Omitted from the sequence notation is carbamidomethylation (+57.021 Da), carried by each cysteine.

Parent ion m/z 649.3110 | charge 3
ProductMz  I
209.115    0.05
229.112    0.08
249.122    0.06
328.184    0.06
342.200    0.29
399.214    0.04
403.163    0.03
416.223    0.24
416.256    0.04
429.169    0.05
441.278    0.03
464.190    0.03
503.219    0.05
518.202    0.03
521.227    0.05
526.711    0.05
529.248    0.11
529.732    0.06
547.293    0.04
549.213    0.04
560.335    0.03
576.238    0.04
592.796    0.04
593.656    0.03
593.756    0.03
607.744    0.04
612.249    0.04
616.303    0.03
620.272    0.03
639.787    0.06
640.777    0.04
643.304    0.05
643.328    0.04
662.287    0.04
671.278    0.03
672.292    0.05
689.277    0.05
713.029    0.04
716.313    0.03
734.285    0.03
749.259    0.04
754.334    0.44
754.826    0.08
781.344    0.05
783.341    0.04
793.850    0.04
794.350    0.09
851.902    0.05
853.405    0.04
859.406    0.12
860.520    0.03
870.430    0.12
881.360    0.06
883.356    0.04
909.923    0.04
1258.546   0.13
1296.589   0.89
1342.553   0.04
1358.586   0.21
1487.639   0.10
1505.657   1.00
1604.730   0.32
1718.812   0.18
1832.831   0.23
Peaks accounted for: 529.248 y4, 781.344 y6 +HD, 529.732 y8++ +NY, 593.756 y9++ +Q, 1358.586 y11 +TA, 1505.657 y12 +F, 1604.730 y13 +V, 859.406 y14++ +L, 1832.831 y15 +D, 342.200 b3 +LDL, 441.278 b4 +V, 464.190 y7-NH3++, 620.272 y10-H2O++, 671.278 y11-NH3++, 1487.639 y12-H2O, 793.850 y13-H2O++, 794.350 y13-NH3++, 643.304 precursor-H2O+++, 249.122 int(FT), 328.184 int(DLV)
Proposed sequence: LDLVFTAQNYHDMHNK
Probability correct: 0.99
Lower-ranked matches: none
Mods: none; Mass error: -2.1 ppm; Cleavages seen: 9 of 15; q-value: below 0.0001; Order not shown by the fragments: T6-A7, N9-Y10, H11-D12, M13-K16

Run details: Species sampled: Caulobacter vibrioides NA1000. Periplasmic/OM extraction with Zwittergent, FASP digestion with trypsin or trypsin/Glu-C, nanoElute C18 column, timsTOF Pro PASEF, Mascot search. Sample conditions: strain: NA1000; medium: PYE. Digestion protease: trypsin. These spectra were measured on timsTOF Pro.